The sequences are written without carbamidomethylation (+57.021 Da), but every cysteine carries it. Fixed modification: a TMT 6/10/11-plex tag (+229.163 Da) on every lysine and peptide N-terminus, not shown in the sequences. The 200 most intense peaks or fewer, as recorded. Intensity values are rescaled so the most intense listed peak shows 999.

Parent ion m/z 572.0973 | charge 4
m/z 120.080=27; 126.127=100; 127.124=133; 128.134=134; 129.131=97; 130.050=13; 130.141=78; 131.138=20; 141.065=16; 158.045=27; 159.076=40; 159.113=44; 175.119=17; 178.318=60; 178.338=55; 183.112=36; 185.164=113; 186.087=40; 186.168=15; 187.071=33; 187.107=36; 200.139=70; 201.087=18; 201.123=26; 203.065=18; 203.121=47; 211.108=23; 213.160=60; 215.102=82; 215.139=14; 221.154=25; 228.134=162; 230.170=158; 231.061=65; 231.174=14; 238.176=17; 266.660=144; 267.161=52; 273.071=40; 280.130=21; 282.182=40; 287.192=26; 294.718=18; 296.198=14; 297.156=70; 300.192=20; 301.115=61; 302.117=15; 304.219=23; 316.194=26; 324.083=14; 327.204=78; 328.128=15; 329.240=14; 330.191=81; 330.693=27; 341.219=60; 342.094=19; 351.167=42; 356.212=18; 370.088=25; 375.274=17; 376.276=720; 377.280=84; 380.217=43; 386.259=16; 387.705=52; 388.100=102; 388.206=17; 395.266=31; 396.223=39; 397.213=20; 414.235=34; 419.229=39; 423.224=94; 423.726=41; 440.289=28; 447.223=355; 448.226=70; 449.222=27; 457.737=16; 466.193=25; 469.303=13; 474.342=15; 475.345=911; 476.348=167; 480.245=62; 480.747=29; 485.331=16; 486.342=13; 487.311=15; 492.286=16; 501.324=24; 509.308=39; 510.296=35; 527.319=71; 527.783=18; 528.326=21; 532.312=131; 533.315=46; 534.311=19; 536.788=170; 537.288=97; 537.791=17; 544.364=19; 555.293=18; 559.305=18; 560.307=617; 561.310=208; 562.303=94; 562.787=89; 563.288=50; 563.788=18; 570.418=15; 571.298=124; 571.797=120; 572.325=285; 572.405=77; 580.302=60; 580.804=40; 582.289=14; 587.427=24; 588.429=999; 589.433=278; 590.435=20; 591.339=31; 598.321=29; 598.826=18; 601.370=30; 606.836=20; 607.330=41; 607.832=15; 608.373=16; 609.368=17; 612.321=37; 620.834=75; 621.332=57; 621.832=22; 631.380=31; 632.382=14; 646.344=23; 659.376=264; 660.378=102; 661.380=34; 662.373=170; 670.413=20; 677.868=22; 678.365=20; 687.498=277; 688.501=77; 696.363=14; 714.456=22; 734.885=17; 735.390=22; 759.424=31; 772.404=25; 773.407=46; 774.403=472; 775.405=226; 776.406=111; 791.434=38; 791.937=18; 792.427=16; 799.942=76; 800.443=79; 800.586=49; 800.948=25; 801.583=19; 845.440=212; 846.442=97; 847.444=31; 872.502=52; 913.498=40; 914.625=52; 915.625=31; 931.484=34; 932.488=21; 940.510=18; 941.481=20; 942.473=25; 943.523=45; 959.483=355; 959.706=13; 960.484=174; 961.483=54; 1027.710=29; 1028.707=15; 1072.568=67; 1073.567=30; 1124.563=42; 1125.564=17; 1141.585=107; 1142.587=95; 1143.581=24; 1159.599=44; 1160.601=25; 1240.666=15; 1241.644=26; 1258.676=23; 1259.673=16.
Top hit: GCIVDANLSVLNLVIVK
Match confidence: confident
Other contenders: none found
Chemical formula: C97[13C]8H183N23[15N]2O28S; Mass error: +0.3 ppm; Backbone bonds with an ion: 16 of 16; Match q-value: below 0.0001; Protein's organism: Homo sapiens; Residues the ladder does not order: none
Ion assignments: 126.13 is reporter ion; 127.12 is reporter ion; 128.13 is reporter ion; 129.13 is reporter ion; 130.14 is reporter ion; 131.14 is reporter ion; 159.08 is int(DA-CO); 159.11 is int(SV-CO); 183.11 is int(LS-H2O); 185.16 is int(IV-CO); 186.09 is int(AN); 186.17 is int(IV-CO) isotope; 187.07 is int(DA); 187.11 is int(SV); 200.14 is int(NL-CO); 201.12 is int(LS); 213.16 is int(IV); 215.10 is int(VD); 228.13 is int(NL); 230.17 is tag ion; 231.17 is tag ion isotope; 238.18 is y2++; 282.18 is int(LSV-H2O); 287.19 is b1; 294.72 is y3++; 300.19 is int(LSV); 301.12 is int(DAN); 302.12 is int(DAN) isotope; 327.20 is int(VLN); 341.22 is int(LNL); 376.28 is y1; 377.28 is y1 isotope; 414.24 is int(NLSV); 419.23 is a2; 440.29 is int(VLNL); 447.22 is b2; 448.23 is b2 isotope; 475.35 is y2; 476.35 is y2 isotope; 532.31 is a3; 533.32 is a3 isotope; 560.31 is b3; 561.31 is b3 isotope; 570.42 is y3-H2O; 588.43 is y3; 589.43 is y3 isotope; 590.44 is y3 2nd isotope; 631.38 is a4; 632.38 is a4 isotope; 659.38 is b4; 660.38 is b4 isotope; 661.38 is b4 2nd isotope; 687.50 is y4; 688.50 is y4 isotope; 774.40 is b5; 775.41 is b5 isotope; 776.41 is b5 2nd isotope; 800.59 is y5; 801.58 is y5 isotope; 845.44 is b6; 846.44 is b6 isotope; 847.44 is b6 2nd isotope; 914.63 is y6; 915.63 is y6 isotope; 931.48 is a7; 932.49 is a7 isotope; 941.48 is b7-H2O; 959.48 is b7; 960.48 is b7 isotope; 961.48 is b7 2nd isotope; 1027.71 is y7; 1028.71 is y7 isotope; 1072.57 is b8; 1073.57 is b8 isotope; 1141.59 is b9-H2O; 1142.59 is b9-H2O isotope; 1143.58 is b9-H2O 2nd isotope; 1159.60 is b9; 1160.60 is b9 isotope; 1240.67 is b10-H2O; 1241.64 is b10-NH3; 1258.68 is b10; 1259.67 is b10 isotope

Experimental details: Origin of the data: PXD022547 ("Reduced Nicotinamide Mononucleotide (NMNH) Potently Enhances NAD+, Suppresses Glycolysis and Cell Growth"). This sample is of Homo sapiens origin. Sample details: material: cultured cells. Digestion enzyme: trypsin. Which instrument and fragmentation? Orbitrap Fusion Lumos and HCD.